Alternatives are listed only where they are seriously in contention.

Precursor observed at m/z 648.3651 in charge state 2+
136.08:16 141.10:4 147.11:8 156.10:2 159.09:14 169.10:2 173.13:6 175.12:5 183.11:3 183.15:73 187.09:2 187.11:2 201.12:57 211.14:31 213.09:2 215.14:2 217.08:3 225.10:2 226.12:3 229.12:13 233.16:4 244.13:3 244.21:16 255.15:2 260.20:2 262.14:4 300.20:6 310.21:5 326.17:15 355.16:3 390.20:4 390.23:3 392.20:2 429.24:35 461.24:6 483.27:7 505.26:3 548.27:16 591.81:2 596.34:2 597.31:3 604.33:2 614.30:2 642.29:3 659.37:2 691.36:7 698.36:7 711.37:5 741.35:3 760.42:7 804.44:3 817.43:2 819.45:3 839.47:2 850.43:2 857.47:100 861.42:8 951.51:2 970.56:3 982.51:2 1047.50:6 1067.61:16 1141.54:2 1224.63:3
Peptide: DIPIPLVSAGADK
Confidence: very high, 99%
Theoretical neutral mass: 1294.7133 Da | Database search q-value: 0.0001 | Source protein: Elongator complex protein 3 (EHI_152010, C4LSP0) | Order not fixed by the main ion series: D1-I2, L6-V7, G10-A11
Peak identities: y1+ +K (147.11); y2+ +D (262.14); y4+ +GA (390.20); y5+ +A (461.24); y6+ +S (548.27); y8+ +LV (760.42); y9+ +P (857.47); y9++ (429.24); y10+ +I (970.56); y11+ +P (1067.61); b2+ +DI (229.12); b3+ +P (326.17); y2-H2O+ (244.13); y9-H2O+ (839.47); a2+ (201.12); VS-H2O internal (169.10); IP-CO internal (183.15); VS internal (187.11); IP internal (211.14); PLV internal (310.21)

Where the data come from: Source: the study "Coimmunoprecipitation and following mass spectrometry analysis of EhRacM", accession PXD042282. This sample is of Entamoeba histolytica HM-1:IMSS origin. Sample details: strain: HM-1:IMSS; material: trophozoites; genotype: empty vector (pEhEx-HA mock); treatment: DSP crosslinking; medium: BIS medium; extract: anti-HA co-immunoprecipitation eluate. Digestion: trypsin. The mass spectrometer used for acquisition was Orbitrap Fusion Lumos.